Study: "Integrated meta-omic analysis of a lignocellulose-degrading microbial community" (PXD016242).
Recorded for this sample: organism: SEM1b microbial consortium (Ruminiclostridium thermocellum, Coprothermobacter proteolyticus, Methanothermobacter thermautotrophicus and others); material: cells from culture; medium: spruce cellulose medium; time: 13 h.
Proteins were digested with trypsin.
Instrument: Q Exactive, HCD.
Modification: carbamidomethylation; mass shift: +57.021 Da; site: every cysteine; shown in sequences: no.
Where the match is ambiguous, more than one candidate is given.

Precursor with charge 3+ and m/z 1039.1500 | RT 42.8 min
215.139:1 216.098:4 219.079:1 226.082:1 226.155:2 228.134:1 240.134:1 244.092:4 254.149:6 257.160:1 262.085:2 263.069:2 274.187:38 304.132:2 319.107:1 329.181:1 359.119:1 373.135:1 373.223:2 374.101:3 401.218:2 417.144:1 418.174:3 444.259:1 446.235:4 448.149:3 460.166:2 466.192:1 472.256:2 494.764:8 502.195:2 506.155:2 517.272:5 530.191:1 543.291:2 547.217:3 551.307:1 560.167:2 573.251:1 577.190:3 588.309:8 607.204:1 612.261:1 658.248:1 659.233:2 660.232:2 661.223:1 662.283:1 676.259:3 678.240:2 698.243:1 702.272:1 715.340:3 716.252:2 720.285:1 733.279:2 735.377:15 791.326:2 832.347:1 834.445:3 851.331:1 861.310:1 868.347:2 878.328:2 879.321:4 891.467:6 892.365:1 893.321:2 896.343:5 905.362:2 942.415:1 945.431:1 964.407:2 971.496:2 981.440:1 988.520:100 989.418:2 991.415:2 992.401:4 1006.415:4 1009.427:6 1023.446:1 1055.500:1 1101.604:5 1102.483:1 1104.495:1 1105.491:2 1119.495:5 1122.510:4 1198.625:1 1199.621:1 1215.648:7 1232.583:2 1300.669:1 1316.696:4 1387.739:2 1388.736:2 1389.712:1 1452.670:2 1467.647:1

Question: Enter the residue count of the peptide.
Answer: 29 residues in total.

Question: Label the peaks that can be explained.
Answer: 215.139 is int(LT), 216.098 is int(TN), 219.079 is int(M(+15.99)A), 226.082 is int(NE-H2O), 228.134 is int(NI), 240.134 is b3-CH4SO, 244.092 is int(NE), 254.149 is int(PGV), 257.160 is y2-NH3, 262.085 is int(M(+15.99)N), 263.069 is int(DM(+15.99)), 274.187 is y2, 304.132 is b3, 319.107 is int(GM(+15.99)N), 329.181 is int(LTN), 359.119 is int(NED), 373.135 is int(NEE), 401.218 is int(PGVF), 418.174 is b4, 446.235 is y4, 448.149 is int(GM(+15.99)NE), 460.166 is int(TNED), 472.256 is int(PGVFA), 494.764 is y10++, 506.155 is int(NEDM(+15.99)), 517.272 is y5, 530.191 is b5-NH3, 543.291 is int(PGVFAA), 547.217 is b5, 551.307 is y11++, 588.309 is y6, 612.261 is b6-CH4SO, 658.248 is b6-H2O, 659.233 is b6-NH3, 676.259 is b6, 716.252 is b7-NH3, 733.279 is b7, 735.377 is y7, 832.347 is b8-CH4SO, 834.445 is y8, 868.347 is a8, 878.328 is b8-H2O, 879.321 is b8-NH3, 891.467 is y9, 896.343 is b8, 945.431 is b9-CH4SO, 971.496 is y10-NH3, 988.520 is y10, 991.415 is b9-H2O, 992.401 is b9-NH3, 1009.427 is b9, 1101.604 is y11, 1104.495 is b10-H2O, 1105.491 is b10-NH3, 1122.510 is b10, 1198.625 is y12-NH3, 1199.621 is y12-NH3 iso1, 1215.648 is y12, 1316.696 is y13, 1387.739 is y14, 1388.736 is y14 iso1

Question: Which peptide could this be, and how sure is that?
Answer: VGM(+15.99)NEEGYILTNEDM(+15.99)ATNIPGVFAAGDVR (confidence 99%)

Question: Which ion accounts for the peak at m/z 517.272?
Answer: m/z 517.272: y5, the last 5 residues (AGDVR), charge 1+.